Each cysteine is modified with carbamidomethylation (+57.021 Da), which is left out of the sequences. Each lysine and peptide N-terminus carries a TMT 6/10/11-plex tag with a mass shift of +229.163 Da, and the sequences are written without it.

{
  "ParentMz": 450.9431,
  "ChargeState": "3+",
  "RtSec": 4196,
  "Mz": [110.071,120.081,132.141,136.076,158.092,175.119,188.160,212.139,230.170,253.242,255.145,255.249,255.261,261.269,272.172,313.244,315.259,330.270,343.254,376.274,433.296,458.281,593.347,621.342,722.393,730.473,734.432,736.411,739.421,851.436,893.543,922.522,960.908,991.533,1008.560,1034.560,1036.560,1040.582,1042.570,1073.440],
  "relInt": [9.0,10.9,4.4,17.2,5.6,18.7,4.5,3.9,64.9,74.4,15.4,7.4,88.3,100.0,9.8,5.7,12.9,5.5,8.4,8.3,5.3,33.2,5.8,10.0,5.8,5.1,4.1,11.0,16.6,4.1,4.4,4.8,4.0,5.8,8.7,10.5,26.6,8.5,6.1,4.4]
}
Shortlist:
- IDYTKPR: 0.99
Molecular formula: C56[13C]8H105N13[15N]2O16
Precursor mass error: +0.1 ppm
Explained intensity: 35%
Bond coverage: 6 of 6
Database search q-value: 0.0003
Precursor neutral mass: 1349.807 Da
Identified fragments:
175.119 → y1
272.172 → y2
730.473 → y4
893.543 → y5
1008.560 → y6
343.254 → b1
458.281 → b2
621.342 → b3
722.393 → b4
158.092 → y1-NH3
255.145 → y2-NH3
991.533 → y6-NH3
315.259 → a1
593.347 → a3
136.076 → immonium Y
230.170 → tag ion

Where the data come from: The sample was taken from Mytilus galloprovincialis. Sample conditions: run type: fraction series; material: gills; mixed conditions: control, solvent control (acetone) and TDCPP 10 µg/L at 7 and 28 days; extract: high pH reversed-phase peptide fraction; fraction: fraction 6. Proteins were proteolysed with trypsin. Measured on LTQ Orbitrap Elite.